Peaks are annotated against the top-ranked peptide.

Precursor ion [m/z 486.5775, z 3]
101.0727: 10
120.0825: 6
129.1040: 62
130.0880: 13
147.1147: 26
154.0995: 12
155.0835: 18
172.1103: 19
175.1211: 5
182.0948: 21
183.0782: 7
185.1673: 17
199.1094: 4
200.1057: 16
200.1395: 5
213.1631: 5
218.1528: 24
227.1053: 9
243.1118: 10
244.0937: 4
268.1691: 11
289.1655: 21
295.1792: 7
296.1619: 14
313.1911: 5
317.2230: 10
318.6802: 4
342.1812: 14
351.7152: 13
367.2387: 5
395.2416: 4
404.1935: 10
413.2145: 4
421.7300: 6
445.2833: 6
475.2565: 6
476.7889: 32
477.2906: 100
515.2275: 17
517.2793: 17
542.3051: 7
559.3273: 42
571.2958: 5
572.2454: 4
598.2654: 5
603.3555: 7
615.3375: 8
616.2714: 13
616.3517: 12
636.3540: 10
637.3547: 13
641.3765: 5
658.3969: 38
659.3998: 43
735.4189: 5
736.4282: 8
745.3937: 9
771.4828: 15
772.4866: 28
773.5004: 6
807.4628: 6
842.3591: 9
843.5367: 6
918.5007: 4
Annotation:
| m/z | ion |
|---|---|
| 175.1211 | y1 |
| 289.1655 | y2 |
| 404.1935 | y3 |
| 517.2793 | y4 |
| 616.3517 | y5 |
| 745.3937 | y6 |
| 421.7300 | y7++ |
| 515.2275 | b5 |
| 616.2714 | b6 |
| 413.2145 | y7-NH3++ |
| 598.2654 | b6-H2O |
Candidates:
- GRADDTPEVIDNR (prob. 90%)
Modified residues: none
Elemental formula: C58H96N20O24
Error: +13.7 ppm
Share of listed intensity explained: 13%

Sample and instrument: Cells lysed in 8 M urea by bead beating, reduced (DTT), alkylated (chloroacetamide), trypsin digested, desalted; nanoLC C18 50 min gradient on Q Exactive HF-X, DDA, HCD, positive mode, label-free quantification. For digestion, trypsin was used. Instrument: Q Exactive HF-X, HCD.